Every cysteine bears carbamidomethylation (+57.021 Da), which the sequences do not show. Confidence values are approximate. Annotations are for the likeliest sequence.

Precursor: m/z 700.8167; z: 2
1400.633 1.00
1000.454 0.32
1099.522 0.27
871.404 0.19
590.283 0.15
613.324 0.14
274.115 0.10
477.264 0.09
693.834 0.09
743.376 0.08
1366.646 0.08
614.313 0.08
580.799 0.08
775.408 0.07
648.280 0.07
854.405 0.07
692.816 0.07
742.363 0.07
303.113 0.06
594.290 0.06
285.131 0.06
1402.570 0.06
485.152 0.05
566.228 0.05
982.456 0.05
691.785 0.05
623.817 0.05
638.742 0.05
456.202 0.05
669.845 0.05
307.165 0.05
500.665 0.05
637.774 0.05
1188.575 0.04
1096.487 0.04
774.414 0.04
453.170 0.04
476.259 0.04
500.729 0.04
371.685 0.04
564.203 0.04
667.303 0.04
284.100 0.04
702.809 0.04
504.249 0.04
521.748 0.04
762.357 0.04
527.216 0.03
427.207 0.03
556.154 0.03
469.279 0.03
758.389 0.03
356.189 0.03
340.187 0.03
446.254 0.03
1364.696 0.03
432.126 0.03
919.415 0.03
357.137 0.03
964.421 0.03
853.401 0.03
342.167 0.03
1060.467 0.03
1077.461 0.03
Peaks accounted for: y4 476.259, y5 613.324, y5^2 307.165, y6 742.363, y6^2 371.685, y7 871.404, y8 1000.454, y8^2 500.729, y9 1099.522, y7-H2O 853.401, y7-H2O^2 427.207, b2-H2O 284.100, b9-H2O 1077.461, a2 274.115, int. EEHG 453.170
Top candidate: DWVEEEHGLMR (99%)
Modifications: none; Theoretical neutral mass: 1399.6190 Da; Mass error: -0.1 ppm; Stretches of unproven order: D1-W2, G8-R11

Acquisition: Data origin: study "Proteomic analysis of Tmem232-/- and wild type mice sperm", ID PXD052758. This one is from Mus musculus. Experimental condition: material: sperm from caudal epididymis; time: 8 weeks old; multiplexed genotypes: Tmem232 knockout and wild type. Protease used: trypsin. Data were collected on timsTOF Pro. Processing: isotope clusters collapsed and converted to charge 1; other peaks left as measured.